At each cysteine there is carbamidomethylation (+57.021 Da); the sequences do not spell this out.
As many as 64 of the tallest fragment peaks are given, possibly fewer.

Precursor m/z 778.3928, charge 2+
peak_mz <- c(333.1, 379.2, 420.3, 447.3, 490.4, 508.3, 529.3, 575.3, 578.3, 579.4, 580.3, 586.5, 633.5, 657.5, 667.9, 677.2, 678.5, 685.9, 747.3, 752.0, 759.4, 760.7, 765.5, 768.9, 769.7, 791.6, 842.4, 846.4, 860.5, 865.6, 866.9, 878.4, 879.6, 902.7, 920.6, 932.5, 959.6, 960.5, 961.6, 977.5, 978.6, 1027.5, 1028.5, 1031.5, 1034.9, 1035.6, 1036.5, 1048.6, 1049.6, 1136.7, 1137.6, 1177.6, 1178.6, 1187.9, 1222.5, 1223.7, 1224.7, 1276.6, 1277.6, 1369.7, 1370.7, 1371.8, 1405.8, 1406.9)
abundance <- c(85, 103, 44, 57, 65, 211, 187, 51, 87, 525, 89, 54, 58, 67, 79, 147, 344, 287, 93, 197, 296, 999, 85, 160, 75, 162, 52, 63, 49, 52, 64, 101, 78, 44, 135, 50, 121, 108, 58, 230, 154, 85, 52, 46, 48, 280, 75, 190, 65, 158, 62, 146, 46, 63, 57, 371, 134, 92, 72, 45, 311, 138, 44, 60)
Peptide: GQFSTDELVAEVEK(+4)
Confidence in the match: firm
Molecular formula: C67H102[2H]4N16O26; Precursor error: -0.3 ppm; Share of listed intensity explained: 58%; Precursor neutral mass: 1554.771 Da; Order not shown by the fragments: G1-Q2
Matched peaks: 579.4 -> y5; 1223.7 -> y11; 678.5 -> y6; 1370.7 -> y12; 685.9 -> y12(2+); 1035.6 -> y9; 977.5 -> b9; 508.3 -> y4; 1048.6 -> b10; 791.6 -> y7; 1136.7 -> y10; 978.6 -> b9 iso1; 1177.6 -> b11; 1371.8 -> y12 iso1; 920.6 -> y8; 1224.7 -> y11 iso1; 379.2 -> y3; 878.4 -> b8; 747.3 -> b7-H2O; 1276.6 -> b12; 580.3 -> y5 iso1; 333.1 -> b3; 1036.5 -> y9 iso1; 1277.6 -> b12 iso1; 490.4 -> y4-H2O; 1049.6 -> b10 iso1; 1137.6 -> y10 iso1; 860.5 -> b8-H2O; 1031.5 -> b10-NH3; 1178.6 -> b11 iso1; 902.7 -> y8-H2O; 420.3 -> b4; 1405.8 -> b13

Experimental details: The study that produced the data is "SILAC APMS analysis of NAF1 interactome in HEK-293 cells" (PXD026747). The sample was taken from Homo sapiens. Digested with trypsin. Measurements were performed with LTQ Orbitrap Elite as the instrument. Fragment masses are of low resolution, good to about 0.5 m/z.